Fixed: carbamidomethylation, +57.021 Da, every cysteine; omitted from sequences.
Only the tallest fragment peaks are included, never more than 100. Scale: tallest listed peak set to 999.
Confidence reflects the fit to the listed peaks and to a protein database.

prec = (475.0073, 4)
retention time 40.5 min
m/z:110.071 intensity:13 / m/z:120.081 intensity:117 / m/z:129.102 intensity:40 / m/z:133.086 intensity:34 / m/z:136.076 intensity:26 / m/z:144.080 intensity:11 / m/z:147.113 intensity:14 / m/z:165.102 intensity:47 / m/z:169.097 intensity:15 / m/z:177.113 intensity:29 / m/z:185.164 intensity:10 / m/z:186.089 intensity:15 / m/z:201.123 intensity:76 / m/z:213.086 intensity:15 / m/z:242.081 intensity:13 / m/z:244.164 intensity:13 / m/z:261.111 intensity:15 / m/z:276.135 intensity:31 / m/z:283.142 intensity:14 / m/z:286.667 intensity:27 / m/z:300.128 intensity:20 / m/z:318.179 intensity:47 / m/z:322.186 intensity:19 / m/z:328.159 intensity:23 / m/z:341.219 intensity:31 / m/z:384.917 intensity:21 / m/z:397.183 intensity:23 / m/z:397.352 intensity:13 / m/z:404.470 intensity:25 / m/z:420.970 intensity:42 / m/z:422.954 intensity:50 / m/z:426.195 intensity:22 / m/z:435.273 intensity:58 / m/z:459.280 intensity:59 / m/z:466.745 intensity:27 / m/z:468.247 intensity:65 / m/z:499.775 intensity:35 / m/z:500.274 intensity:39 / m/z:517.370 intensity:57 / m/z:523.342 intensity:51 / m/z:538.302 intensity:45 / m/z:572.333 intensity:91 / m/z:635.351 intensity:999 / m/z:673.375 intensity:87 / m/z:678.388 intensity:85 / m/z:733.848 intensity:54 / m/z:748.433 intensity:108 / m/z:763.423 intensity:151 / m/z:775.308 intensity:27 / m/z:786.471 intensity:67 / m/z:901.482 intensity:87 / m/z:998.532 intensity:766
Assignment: FQPANNVKPDITHIFR
Assignment confidence: 99%
PTMs: none; Formula: C87H133N25O23; Calculated mass: 1896.0006 Da; Precursor error: -0.3 ppm; Explained intensity: 39%; Cleavages seen: 8 of 15; Protein: Ribophorin II (CHLRE_08g368450v5, A0A2K3DH22); Precursor neutral mass: 1896.000 Da; Order taken from the database: F1-Q2, P3-K8, F15-R16
Interpreted peaks:
322.186 → y2
435.273 → y3
572.333 → y4
286.667 → y4^2
673.375 → y5
786.471 → y6
901.482 → y7
998.532 → y8
499.775 → y8^2
276.135 → b2
283.142 → int(PAN)
300.128 → int(ANN)
328.159 → int(NNV)
397.183 → int(PANN)
110.071 → imm. H
120.081 → imm. F
500.274 → y8^2 M+1

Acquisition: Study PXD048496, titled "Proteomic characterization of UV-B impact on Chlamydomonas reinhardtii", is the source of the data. Sample organism: Chlamydomonas reinhardtii. Recorded for this sample: material: cells, membrane-enriched pellet; treatment: control (UV-B blocked); time: 16 h; medium: High Salt Medium. Digestion: trypsin. Instrument of acquisition: Q Exactive HF.